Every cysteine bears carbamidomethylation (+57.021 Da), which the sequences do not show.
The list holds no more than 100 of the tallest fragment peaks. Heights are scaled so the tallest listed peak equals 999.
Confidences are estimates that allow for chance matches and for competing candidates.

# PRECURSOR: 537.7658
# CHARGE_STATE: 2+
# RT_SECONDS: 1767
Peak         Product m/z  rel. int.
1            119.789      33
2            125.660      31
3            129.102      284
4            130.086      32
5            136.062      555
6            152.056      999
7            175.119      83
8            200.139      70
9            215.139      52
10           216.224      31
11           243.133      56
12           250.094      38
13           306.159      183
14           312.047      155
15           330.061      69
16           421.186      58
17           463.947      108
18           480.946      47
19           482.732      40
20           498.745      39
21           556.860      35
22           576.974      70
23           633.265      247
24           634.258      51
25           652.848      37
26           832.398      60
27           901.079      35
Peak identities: 633.265 [y5] | 306.159 [y2] | 175.119 [y1] | 832.398 [y7] | 421.186 [y3] | 243.133 [b2] | 215.139 [a2]
Rank 1: IEAKPDDMR [near certain]
Calculated monoisotopic mass: 1073.5175 Da
Share of listed intensity explained: 21%
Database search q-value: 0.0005
Species: Cupriavidus metallidurans
Residues whose order the peaks leave open: I1-E2, A3-K4, P5-D6

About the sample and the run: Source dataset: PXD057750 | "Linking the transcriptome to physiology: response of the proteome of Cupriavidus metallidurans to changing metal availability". Sample: Cupriavidus metallidurans CH34. Recorded for this sample: medium: Tris-buffered mineral salt medium with sodium gluconate. Protease for the digest: trypsin. Which instrument and fragmentation? Orbitrap Exploris 480 and HCD.